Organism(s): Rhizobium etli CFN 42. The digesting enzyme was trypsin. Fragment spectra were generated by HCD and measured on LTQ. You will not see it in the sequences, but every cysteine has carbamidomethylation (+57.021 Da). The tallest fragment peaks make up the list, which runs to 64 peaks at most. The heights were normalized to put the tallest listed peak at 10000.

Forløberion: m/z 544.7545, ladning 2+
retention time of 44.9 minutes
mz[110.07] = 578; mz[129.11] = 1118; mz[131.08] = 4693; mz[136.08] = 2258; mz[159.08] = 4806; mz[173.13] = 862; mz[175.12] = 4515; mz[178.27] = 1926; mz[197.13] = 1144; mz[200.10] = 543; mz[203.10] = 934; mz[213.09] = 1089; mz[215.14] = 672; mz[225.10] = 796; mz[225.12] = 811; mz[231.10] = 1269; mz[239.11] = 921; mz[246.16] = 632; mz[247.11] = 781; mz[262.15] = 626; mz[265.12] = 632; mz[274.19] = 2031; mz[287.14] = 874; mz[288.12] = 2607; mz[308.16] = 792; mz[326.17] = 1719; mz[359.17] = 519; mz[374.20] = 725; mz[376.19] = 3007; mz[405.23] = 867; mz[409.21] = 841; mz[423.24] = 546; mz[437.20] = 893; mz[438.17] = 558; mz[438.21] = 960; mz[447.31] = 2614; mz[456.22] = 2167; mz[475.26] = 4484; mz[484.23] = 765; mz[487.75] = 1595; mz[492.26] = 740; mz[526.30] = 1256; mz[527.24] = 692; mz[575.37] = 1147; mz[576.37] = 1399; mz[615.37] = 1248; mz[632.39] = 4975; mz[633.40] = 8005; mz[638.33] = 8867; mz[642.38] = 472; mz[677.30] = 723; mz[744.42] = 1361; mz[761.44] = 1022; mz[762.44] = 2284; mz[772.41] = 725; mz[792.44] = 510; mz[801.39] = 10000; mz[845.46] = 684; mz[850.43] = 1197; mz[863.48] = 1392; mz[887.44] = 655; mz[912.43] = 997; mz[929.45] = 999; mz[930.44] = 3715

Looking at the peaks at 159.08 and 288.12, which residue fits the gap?
The step is 129.04; glutamine (Q) with deamidation has residue mass 129.04 and matches it.

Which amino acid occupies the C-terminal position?
Arginine (R).

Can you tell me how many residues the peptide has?
9 amino acid residues.

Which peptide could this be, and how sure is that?
SAQ(deam)YYVNSR [0.99]

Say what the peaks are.
mz,ion
175.12,y1
262.15,y2
376.19,y3
475.26,y4
638.33,y5
801.39,y6
930.44,y7
159.08,b2
288.12,b3
359.17,y3-NH3
912.43,y7-H2O
131.08,a2
136.08,immonium Y

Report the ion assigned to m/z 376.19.
m/z 376.19 = y3; the last 3 residues (NSR), charge 1+.